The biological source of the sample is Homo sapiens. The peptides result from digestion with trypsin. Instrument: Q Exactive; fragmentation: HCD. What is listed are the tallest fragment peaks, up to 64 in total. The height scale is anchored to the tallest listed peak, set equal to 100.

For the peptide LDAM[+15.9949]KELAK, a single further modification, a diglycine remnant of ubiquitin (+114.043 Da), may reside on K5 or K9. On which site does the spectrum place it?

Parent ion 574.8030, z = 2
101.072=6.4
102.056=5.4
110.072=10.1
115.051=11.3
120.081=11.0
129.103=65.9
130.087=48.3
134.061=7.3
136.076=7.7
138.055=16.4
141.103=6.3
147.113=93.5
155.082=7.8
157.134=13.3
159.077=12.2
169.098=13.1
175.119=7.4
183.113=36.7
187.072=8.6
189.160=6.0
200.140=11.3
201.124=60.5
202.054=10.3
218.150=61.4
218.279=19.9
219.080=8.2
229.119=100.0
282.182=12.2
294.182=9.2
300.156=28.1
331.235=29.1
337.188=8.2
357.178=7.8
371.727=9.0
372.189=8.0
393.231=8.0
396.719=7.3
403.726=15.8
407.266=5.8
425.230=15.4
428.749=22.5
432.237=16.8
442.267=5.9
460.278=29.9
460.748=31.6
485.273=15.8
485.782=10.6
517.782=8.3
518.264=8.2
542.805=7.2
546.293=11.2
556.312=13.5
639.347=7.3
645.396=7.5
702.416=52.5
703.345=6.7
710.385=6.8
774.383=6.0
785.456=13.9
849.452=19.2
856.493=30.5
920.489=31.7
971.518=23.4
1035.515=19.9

K5 is the modified position, so the peptide reads LDAM[+15.9949]K[+114.0429]ELAK. The evidence from y1 at 147.113, y2 at 218.150 and y4 at 460.278 fits K5 and not K9.

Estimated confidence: near certain, 99%
Interpreted peaks: imm. E 102.056; y1-H2O 129.103; y1-NH3 130.087; y1 147.113; int. DA-CO 159.077; int. DA 187.072; y2-H2O 200.140; a2 201.124; y2 218.150; int. AM[+15.9949] 219.080; b2 229.119; b3 300.156; y3 331.235; int. K[+114.0429]E 372.189; y6-CH4SO 2+ 393.231; y6 2+ 425.230; y7-CH4SO 2+ 428.749; y4-H2O 442.267; y4 460.278; y7 2+ 460.748; int. K[+114.0429]EL 485.273; y8 2+ 518.264; precursor-CH4SO 2+ 542.805; int. K[+114.0429]ELA 556.312; y5 702.416; y6-CH4SO 785.456; y6 849.452; y7-CH4SO 856.493; y7 920.489; y8-CH4SO 971.518; y8 1035.515